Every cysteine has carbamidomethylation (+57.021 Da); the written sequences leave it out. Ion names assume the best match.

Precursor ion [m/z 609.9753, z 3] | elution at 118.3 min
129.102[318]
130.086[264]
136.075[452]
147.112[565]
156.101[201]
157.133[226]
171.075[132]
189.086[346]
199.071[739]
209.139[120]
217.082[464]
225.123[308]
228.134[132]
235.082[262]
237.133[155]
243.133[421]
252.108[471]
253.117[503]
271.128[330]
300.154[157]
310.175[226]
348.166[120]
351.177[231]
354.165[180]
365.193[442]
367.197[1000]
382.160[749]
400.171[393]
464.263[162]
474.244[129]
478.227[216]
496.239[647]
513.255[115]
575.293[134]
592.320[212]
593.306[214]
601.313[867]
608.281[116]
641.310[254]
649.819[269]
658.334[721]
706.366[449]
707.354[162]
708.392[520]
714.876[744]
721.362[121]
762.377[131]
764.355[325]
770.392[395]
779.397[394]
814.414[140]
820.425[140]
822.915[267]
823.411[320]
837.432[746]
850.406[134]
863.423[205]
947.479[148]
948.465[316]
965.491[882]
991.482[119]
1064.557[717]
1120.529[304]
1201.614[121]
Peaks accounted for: none made
Suggested sequence: unidentified
Measured neutral mass: 1826.904 Da

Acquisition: The sample is from Homo sapiens. Digestion: trypsin. Note that the data were acquired on Q Exactive with HCD fragmentation.